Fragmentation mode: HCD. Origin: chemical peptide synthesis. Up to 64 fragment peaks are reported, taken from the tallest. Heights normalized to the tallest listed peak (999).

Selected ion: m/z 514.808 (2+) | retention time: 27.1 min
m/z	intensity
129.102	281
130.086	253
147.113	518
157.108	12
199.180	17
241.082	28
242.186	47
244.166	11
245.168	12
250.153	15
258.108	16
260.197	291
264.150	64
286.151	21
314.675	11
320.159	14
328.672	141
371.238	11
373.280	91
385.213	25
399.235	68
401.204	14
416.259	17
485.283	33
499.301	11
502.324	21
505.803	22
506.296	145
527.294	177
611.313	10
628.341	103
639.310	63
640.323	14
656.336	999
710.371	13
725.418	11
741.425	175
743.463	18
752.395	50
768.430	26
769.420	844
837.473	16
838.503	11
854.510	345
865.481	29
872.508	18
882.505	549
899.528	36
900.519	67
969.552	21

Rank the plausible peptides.
REIQELLK (firm, 99%)

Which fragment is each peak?
129.102  y1-18
130.086  y1-17
147.113  y1
242.186  y2-18
258.108  internal QE
260.197  y2
264.150  b4^2
286.151  b2
320.159  b5-17^2
328.672  b5^2
371.238  a3
373.280  y3
385.213  b6^2
399.235  b3
499.301  a4
502.324  y4
505.803  prec-18^2
506.296  prec-17^2
527.294  b4
628.341  a5
639.310  b5-17
656.336  b5
741.425  a6
743.463  y6
752.395  b6-17
769.420  b6
854.510  a7
865.481  b7-17
872.508  y7
882.505  b7

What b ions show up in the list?
b2, b3, b4, b5, b6 and b7.